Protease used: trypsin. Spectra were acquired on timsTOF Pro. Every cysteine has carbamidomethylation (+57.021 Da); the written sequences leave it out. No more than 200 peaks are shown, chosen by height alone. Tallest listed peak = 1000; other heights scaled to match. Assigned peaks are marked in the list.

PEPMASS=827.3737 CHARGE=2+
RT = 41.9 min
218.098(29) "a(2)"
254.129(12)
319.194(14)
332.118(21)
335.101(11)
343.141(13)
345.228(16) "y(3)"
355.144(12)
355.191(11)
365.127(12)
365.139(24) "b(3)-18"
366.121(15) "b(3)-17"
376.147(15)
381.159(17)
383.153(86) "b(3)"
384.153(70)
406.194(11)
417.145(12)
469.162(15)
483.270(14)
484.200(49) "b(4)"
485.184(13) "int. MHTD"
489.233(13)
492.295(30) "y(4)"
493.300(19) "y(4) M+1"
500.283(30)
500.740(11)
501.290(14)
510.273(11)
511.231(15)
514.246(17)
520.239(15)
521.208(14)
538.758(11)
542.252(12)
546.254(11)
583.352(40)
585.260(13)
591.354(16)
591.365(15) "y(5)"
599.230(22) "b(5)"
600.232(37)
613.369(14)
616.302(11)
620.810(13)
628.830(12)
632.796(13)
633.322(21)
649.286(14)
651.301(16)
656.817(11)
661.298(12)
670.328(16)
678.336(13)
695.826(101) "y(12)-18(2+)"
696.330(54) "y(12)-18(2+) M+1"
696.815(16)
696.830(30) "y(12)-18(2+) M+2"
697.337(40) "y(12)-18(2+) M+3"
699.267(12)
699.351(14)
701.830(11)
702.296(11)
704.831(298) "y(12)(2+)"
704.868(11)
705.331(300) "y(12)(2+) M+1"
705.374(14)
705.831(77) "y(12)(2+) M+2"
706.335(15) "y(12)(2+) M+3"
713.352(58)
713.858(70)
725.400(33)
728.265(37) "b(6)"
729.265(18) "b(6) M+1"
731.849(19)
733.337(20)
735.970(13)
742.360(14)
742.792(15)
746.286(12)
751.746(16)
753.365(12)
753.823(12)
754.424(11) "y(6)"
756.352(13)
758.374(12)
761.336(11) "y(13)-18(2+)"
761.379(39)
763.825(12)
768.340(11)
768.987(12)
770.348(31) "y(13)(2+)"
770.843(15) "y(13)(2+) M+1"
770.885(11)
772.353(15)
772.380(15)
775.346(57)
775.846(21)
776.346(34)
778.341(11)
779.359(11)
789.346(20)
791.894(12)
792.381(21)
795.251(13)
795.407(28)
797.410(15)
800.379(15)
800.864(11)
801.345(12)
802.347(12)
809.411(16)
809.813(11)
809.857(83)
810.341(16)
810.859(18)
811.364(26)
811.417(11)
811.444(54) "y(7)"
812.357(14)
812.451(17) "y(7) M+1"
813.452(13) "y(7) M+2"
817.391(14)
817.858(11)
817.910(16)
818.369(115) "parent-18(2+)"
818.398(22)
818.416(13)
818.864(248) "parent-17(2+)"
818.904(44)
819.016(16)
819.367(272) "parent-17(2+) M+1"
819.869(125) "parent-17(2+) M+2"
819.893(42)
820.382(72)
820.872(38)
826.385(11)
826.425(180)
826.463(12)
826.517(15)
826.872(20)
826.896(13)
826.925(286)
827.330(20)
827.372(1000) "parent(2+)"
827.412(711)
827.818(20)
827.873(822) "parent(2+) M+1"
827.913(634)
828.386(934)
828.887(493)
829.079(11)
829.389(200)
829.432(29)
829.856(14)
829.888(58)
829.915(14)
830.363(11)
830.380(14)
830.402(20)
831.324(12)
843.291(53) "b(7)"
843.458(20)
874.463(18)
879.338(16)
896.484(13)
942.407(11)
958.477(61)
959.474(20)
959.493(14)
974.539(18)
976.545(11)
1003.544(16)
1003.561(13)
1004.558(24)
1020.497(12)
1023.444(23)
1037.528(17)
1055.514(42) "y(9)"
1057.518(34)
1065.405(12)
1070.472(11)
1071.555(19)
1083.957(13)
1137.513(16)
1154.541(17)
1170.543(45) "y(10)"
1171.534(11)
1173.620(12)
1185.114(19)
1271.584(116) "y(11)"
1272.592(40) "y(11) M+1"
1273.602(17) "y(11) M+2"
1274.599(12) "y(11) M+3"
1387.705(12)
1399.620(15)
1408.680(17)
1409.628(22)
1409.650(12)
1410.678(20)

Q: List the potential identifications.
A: NMHTDEDGYVFAVR (99%)